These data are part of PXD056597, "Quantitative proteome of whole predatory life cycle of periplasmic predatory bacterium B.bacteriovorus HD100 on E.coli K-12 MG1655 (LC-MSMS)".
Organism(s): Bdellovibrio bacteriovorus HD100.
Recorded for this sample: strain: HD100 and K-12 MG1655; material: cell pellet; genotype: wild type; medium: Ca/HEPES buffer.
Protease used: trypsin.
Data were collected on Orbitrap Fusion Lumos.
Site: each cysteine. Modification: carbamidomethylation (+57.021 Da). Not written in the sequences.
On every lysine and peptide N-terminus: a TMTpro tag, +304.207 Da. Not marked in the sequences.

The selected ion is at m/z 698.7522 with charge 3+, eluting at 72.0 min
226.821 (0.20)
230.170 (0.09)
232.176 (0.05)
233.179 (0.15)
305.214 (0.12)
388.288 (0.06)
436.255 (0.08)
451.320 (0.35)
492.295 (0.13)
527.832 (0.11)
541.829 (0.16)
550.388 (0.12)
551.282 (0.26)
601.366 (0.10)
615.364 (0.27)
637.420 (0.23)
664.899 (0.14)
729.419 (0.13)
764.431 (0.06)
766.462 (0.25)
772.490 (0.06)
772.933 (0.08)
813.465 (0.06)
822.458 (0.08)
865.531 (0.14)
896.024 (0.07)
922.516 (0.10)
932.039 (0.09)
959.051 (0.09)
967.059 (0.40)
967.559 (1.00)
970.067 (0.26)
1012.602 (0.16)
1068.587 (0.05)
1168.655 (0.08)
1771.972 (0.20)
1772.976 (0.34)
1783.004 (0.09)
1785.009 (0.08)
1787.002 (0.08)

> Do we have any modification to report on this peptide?
No modification to report.

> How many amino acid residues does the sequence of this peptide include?
It has 10 residues.

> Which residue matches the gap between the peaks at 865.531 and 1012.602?
gap=147.071; residue=phenylalanine (F); residue mass=147.068

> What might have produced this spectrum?
1. MDKVFVESVK: near certain, 99%

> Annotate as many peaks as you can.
{"305.21": "whole tag", "436.26": "b1", "451.32": "y1", "492.30": "b3++", "541.83": "b4++", "550.39": "y2", "551.28": "b2", "615.36": "b5++", "637.42": "y3", "664.90": "b6++", "729.42": "b7++", "766.46": "y4", "772.49": "y8++", "772.93": "b8++", "813.47": "b9-H2O++", "865.53": "y5", "1012.60": "y6"}

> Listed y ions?
y1, y2, y3, y4, y5, y6 and y8.

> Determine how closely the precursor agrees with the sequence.
Taking 698.7532 as the calculated m/z, the error equals -1.4 ppm.